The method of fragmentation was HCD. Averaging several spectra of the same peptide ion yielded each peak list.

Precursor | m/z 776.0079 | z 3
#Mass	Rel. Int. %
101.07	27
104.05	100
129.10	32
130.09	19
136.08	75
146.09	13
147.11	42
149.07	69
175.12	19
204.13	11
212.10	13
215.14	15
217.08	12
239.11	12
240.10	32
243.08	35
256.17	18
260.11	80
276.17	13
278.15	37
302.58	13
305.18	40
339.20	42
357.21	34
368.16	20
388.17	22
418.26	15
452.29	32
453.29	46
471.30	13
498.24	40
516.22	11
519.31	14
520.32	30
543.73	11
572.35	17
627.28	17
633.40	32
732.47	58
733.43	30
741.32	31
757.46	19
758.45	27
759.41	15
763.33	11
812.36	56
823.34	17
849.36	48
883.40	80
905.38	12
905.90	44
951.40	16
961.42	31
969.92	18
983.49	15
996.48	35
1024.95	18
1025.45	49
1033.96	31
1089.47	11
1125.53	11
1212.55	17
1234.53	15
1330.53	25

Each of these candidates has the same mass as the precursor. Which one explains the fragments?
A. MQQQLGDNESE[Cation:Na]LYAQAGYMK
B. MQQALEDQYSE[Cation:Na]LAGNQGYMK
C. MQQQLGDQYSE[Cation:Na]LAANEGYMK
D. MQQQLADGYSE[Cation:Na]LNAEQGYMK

C: MQQQLGDQYSE[Cation:Na]LAANEGYMK.

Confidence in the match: 99%
Peak assignments:
147.11 → y1
278.15 → y2
498.24 → y4
627.28 → y5
741.32 → y6
812.36 → y7
883.40 → y8
996.48 → y9
1234.53 → y11
763.33 → y13++
849.36 → y15++
905.90 → y16++
969.92 → y17++
1033.96 → y18++
260.11 → b2
388.17 → b3
516.22 → b4
1330.53 → b11
129.10 → y1-H2O
130.09 → y1-NH3
961.42 → y17-NH3++
1024.95 → y18-H2O++
1025.45 → y18-NH3++
1089.47 → y19-NH3++
243.08 → b2-NH3
256.17 → internal LAA
101.07 → imm. Q
104.05 → imm. M
136.08 → imm. Y